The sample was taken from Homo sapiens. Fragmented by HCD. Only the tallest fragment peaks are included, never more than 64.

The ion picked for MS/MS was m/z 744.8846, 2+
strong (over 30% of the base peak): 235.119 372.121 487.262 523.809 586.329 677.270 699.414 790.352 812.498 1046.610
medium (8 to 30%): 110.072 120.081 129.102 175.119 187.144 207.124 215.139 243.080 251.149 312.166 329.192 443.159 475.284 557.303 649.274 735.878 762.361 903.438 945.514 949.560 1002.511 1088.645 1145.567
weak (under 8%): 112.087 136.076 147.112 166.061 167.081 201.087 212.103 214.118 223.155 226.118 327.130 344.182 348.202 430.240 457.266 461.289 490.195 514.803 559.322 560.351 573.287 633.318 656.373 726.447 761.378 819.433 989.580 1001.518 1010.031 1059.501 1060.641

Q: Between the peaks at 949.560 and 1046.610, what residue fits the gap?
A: The two peaks differ by 97.050; this matches proline (P), residue mass 97.053.

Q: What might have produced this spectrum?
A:
1) (pyro)-QMEAPHIIVGTPGR, probability 99%

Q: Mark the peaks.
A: {"imm. H": 110.072, "imm. R-NH3": 112.087, "y1": 175.119, "int(EA)": 201.087, "int(PH-CO)": 207.124, "int(HI-CO)": 223.155, "int(PH)": 235.119, "b2": 243.080, "int(HI)": 251.149, "y3-NH3": 312.166, "y3": 329.192, "int(PHI)": 348.202, "b3": 372.121, "y4": 430.240, "b4": 443.159, "int(PHII)": 461.289, "y9++": 475.284, "y5": 487.262, "y10-H2O++": 514.803, "y10++": 523.809, "y11++": 559.322, "int(PHIIV)": 560.351, "y6": 586.329, "a6": 649.274, "b6": 677.270, "y7": 699.414, "precursor-H2O++": 735.878, "a7": 762.361, "b7": 790.352, "y8": 812.498, "b8": 903.438, "y9": 949.560, "b9": 1002.511, "y10": 1046.610}

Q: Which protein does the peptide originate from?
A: Eukaryotic initiation factor 4A-I (EIF4A1, P60842), residues 148 to 161.

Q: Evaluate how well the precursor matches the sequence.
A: By calculation the m/z is 744.8850, which means an error of -0.6 ppm.

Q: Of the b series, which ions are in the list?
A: b2, b3, b4, b6, b7, b8 and b9.